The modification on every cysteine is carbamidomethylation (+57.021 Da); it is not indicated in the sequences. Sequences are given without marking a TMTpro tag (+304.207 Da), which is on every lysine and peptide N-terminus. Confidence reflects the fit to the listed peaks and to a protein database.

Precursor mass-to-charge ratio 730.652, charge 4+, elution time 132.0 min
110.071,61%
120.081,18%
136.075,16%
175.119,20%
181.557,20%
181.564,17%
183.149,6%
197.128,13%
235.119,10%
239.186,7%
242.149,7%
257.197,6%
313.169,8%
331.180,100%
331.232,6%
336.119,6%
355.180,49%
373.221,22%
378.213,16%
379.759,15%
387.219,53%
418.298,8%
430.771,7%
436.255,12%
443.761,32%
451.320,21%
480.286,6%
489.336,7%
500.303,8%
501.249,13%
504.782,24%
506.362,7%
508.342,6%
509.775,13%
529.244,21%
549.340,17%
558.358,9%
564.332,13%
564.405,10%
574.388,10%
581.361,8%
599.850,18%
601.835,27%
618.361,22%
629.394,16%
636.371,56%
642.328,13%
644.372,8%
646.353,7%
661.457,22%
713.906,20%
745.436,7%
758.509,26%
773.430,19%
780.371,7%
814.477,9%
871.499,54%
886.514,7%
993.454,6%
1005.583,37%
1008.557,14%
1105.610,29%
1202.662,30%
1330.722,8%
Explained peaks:
mz,ion
175.119,y1 +R
644.372,y6
814.477,y8 +GI
871.499,y9 +G
1008.557,y10 +H
504.782,y10^2+
1105.610,y11 +P
1202.662,y12 +P
601.835,y12^2+
1330.722,y14 +GA
436.255,b1 +M
549.340,b2 +L
636.371,b3 +S
773.430,b4 +H
387.219,b4^2+
886.514,b5 +L
443.761,b5^2+
500.303,b6^2+ +L
564.332,b7^2+ +Q
599.850,b8^2+ +A
713.906,b10^2+ +LD
618.361,b3-H2O
378.213,b4-H2O^2+
745.436,a4
235.119,int PH
242.149,int LQ
336.119,int DYG
110.071,imm. H
136.075,imm. Y
Sequences that fit: {"MLSHLLQALDYGAPPHGGIALGLDR": "almost certain"}
Formula: C125[13C]7H212N34[15N]2O36S | Matched intensity: 52% | Source protein: Aspartate--tRNA ligase, mitochondrial (DARS2, Q6PI48) | Residues: 563-587 | Species: Homo sapiens | Precursor neutral mass: 2918.579 Da

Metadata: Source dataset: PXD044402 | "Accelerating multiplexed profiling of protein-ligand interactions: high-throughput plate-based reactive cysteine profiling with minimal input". Organism: Homo sapiens. HEK293T lysate (10–20 µg) treated with compounds (50 µM, 1 h), DBIA probe labelling, SP3 one-pot digestion (Lys-C/trypsin), TMT 18-plex labelling, streptavidin enrichment of probe-labelled cysteine peptides, fractionation, Orbitrap Eclipse LC-MS/MS. Sample details: strain: HEK293T; material: cell lysate; extract: DBIA-labelled cysteine peptides, streptavidin enrichment. Proteins were subjected to digestion with trypsin. Instrument = Orbitrap Eclipse; fragmentation = HCD.